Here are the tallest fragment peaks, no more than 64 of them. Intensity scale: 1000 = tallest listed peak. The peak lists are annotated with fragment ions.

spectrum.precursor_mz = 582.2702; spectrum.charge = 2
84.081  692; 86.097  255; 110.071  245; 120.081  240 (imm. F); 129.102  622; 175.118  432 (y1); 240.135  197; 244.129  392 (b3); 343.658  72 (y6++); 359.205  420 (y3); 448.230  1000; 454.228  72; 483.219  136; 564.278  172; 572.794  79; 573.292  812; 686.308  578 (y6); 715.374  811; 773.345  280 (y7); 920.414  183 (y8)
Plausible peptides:
#1 SGVFSPDDPSR 99%
Elemental formula: C49H74N14O19
Share of listed intensity explained: 34%
Bonds covered: 5 of 10
From protein: Alpha-1,4 glucan phosphorylase (glgP, Q88CY8)
Residues: 734-744
Organism: Pseudomonas putida
Observed mass: 1162.526 Da

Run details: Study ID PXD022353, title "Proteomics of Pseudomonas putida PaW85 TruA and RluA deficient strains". Sample source (organism): Pseudomonas putida KT2440. Experimental condition: strain: PaW85 (KT2440 isogenic); material: whole cells; genotype: wild type; medium: M9 glucose + casamino acids; time: mid-log phase. enzyme=trypsin. Spectra from LTQ Orbitrap XL.